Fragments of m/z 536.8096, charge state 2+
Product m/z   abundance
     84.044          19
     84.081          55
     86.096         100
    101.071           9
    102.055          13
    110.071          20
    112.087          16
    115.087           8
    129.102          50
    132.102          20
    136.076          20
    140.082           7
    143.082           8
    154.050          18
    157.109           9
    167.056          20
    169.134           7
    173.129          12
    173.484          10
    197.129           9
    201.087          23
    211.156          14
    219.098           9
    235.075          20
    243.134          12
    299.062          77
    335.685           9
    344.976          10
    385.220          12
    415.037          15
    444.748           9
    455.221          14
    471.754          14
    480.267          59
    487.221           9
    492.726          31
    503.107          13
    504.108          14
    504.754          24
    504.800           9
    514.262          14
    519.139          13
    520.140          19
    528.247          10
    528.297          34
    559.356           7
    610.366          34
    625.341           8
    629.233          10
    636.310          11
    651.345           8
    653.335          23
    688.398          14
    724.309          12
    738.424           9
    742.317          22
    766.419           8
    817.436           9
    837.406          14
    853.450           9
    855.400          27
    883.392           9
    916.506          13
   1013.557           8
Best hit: RVEERLSAL 0.99
Mods: none
Formula: C45H81N15O15
Calculated mass: 1071.6037 Da
Precursor mass error: +0.9 ppm
Intensity explained: 27%
Bonds covered: 6 of 8
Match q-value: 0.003
Protein: Eukaryotic translation initiation factor 6 (EIF6, P56537)
Position in protein: 96-104
Organism: Homo sapiens
Neutral mass: 1071.605 Da
Peak assignments: 86.096 [imm. L/I], 528.297 [prec-NH3^2+], 653.335 [b5-NH3], 132.102 [y1], 84.044 [imm. E-H2O], 112.087 [imm. R-NH3], 688.398 [y6], 514.262 [b4], 102.055 [imm. E], 916.506 [y8], 385.220 [b3], 335.685 [b5^2+], 817.436 [y7], 853.450 [b7-NH3], 766.419 [b6-NH3], 559.356 [y5]

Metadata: Organism(s): Homo sapiens. Recorded for this sample: run type: fraction series; strain: SK-N-MC expressing HLA-A*02:01; material: cells; health: Ewing sarcoma; treatment: interferon gamma; dose: 100 IU/mL; time: 24 h; extract: HLA class I peptides (bb7.2 immunoprecipitation); fraction: 7. These are peptides measured without any protease digest. MS/MS on Orbitrap Fusion, fragmentation by HCD.